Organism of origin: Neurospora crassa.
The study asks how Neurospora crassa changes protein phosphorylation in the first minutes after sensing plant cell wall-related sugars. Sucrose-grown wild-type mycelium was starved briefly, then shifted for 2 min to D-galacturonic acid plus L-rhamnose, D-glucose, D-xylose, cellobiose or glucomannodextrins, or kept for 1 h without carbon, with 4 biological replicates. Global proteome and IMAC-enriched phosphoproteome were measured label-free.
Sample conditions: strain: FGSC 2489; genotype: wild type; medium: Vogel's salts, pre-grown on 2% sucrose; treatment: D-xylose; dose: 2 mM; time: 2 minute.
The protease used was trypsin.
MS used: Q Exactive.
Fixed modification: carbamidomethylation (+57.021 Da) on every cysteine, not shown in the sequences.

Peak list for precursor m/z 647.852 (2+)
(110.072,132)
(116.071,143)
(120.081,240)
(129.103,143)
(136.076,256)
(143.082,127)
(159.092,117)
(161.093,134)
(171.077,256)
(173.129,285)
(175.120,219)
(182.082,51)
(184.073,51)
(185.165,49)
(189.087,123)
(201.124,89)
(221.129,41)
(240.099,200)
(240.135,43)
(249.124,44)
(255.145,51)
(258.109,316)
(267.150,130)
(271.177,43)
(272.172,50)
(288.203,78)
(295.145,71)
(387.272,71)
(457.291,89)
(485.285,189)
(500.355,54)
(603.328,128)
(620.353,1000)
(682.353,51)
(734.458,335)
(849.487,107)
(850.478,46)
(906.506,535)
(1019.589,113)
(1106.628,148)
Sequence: STSLGDSFIVIR
Estimated confidence: almost certain, 99%
Molecular formula: C57H95N15O19; Monoisotopic mass: 1293.6929 Da; Matched intensity: 50%; Backbone bonds with an ion: 9 of 11; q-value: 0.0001
Labelled peaks:
y1 175.120
y2 288.203
y3 387.272
y4 500.355
y6 734.458
y7 849.487
y8 906.506
y9 1019.589
y10 1106.628
b2 189.087
y2-NH3 271.177
b2-H2O 171.077
b3-H2O 258.109
a2 161.093
internal-SL-CO 173.129
internal-SL 201.124
imm. F 120.081